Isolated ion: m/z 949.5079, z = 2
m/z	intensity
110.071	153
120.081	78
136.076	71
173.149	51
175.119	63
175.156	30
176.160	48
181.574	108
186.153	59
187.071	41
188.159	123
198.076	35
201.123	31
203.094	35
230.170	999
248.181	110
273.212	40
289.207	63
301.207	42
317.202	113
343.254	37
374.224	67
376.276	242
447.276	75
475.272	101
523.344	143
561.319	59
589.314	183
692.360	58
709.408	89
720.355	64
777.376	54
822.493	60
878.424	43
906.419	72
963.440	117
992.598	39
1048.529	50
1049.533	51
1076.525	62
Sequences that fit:
  [TMT6plex]-SGTNMGEGLLGEFK[TMT6plex] | very strong
Mods: a TMT 6/10/11-plex tag on the N-terminus and a TMT 6/10/11-plex tag on K14 | Elemental formula: C77[13C]8H138N18[15N]2O26S | Backbone bonds with an ion: 12 of 13 | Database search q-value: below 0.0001 | Measured neutral mass: 1897.001 Da | Order not fixed by the main ion series: G11-E12
What each peak is:
120.081	Imm-F
187.071	internal GE
230.170	cleaved tag
289.207	a1
317.202	b1
374.224	b2
376.276	y1
447.276	a3
475.272	b3
523.344	y2
561.319	y8^2+
589.314	b4
692.360	a5
709.408	y4
720.355	b5
777.376	b6
822.493	y5
878.424	a7
906.419	b7
963.440	b8
992.598	y7
1048.529	a9
1049.533	a9 isotope
1076.525	b9

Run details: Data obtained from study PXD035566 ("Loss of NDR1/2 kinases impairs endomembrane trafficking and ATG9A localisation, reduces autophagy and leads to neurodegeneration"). Taxon: Mus musculus. The study asks how loss of the kinases NDR1 and NDR2 in neurons affects brain proteostasis, endocytosis and autophagy. Hippocampi from five neuron-specific Ndr1/2 double knockout mice and five control littermates at postnatal day 20 were TMT 10-plex labelled and analysed for total proteome and phosphoproteome. Only two runs are deposited: one high-pH fraction of the total proteome acquired with two fragmentation methods. Recorded for this sample: strain: C57BL/6J background; material: hippocampus; time: postnatal day 20; extract: total proteome (phospho-enrichment flow-through), high-pH reversed-phase fraction; tmt mix: 5 control and 5 Ndr1/2 double knockout hippocampi; fraction: high-pH fraction 4. Digestion: trypsin. Which instrument and fragmentation? Orbitrap Eclipse and HCD.